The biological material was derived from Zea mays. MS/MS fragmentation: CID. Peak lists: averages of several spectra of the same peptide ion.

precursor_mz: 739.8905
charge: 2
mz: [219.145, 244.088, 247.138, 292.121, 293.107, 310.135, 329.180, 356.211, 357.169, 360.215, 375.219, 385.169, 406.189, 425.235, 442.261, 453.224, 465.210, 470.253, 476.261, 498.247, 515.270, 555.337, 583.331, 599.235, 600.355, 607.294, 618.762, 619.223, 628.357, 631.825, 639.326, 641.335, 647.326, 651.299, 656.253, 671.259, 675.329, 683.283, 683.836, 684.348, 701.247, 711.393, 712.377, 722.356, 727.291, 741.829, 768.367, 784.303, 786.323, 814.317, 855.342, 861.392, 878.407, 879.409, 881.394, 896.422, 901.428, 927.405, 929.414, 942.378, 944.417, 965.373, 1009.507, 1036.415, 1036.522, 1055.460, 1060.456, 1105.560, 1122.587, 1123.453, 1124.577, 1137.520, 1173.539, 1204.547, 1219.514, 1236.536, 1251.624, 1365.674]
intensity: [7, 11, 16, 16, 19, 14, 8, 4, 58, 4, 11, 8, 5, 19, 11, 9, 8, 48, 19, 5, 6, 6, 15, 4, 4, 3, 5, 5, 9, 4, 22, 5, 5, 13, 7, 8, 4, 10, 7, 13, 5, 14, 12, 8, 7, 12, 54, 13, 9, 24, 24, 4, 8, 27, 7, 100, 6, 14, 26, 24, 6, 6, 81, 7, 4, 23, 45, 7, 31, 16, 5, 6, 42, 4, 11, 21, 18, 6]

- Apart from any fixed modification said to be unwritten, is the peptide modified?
  No, nothing to report.

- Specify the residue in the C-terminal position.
  It is lysine (K).

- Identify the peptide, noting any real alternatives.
  INELIQEYTDLK (very strong, 99%)

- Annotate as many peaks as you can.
  244.088 is internal-NE, 293.107 is internal-EY, 329.180 is a3, 356.211 is internal-ELI, 357.169 is b3, 375.219 is y3, 442.261 is a4, 453.224 is b4-NH3, 470.253 is b4, 476.261 is y4, 555.337 is a5, 583.331 is b5, 639.326 is y5, 711.393 is b6, 768.367 is y6, 878.407 is y7-H2O, 879.409 is y7-NH3, 896.422 is y7, 1009.507 is y8, 1105.560 is y9-NH3, 1122.587 is y9, 1251.624 is y10, 1365.674 is y11

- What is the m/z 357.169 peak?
  That's b3 at m/z 357.169, in other words the first 3 residues (INE), charge 1+.